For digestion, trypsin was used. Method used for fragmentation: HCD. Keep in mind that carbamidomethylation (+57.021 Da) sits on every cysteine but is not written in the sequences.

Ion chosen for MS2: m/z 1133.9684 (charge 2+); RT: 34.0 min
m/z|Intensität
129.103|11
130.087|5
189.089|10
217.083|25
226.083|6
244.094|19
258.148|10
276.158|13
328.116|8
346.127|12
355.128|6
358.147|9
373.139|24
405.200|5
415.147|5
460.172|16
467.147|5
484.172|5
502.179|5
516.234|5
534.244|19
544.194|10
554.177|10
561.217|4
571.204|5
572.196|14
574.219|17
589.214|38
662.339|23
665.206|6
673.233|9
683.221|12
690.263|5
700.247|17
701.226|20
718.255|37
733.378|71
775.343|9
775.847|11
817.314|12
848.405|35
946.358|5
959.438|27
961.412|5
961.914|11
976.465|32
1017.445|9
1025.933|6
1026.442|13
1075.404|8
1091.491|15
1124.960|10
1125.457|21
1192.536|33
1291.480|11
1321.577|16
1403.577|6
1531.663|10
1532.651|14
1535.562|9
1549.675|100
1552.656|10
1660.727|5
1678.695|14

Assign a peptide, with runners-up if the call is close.
SEENEEPMETDQN(+0.98)AKEEEK (confidence 99%)

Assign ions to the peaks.
129.103 -> y(1)-H2O, 130.087 -> y(1)-NH3, 189.089 -> a(2), 217.083 -> b(2), 226.083 -> internal EN-H2O, 244.094 -> internal EN, 258.148 -> y(2)-H2O, 276.158 -> y(2), 328.116 -> b(3)-H2O, 346.127 -> b(3), 355.128 -> internal EEN-H2O, 358.147 -> internal EPM, 373.139 -> internal EEN, 405.200 -> y(3), 460.172 -> b(4), 502.179 -> internal EENE, 516.234 -> y(4)-H2O, 534.244 -> y(4), 561.217 -> a(5), 571.204 -> b(5)-H2O, 572.196 -> b(5)-NH3, 574.219 -> internal PMETD, 589.214 -> b(5), 662.339 -> y(5), 690.263 -> a(6), 700.247 -> b(6)-H2O, 701.226 -> b(6)-NH3, 718.255 -> b(6), 733.378 -> y(6), 775.343 -> y(13)^2+, 775.847 -> y(13)^2+ 13C, 848.405 -> y(7), 946.358 -> b(8), 959.438 -> y(8)-NH3, 961.412 -> y(16)^2+, 976.465 -> y(8), 1025.933 -> y(17)^2+, 1026.442 -> y(17)^2+ 13C, 1075.404 -> b(9), 1091.491 -> y(9), 1124.960 -> precursor-H2O^2+, 1125.457 -> precursor-NH3^2+, 1192.536 -> y(10), 1291.480 -> b(11), 1321.577 -> y(11), 1531.663 -> y(13)-H2O, 1532.651 -> y(13)-NH3, 1549.675 -> y(13), 1660.727 -> y(14)-H2O

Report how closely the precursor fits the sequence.
Referenced to the computed m/z of 1133.9606, the error is +6.9 ppm.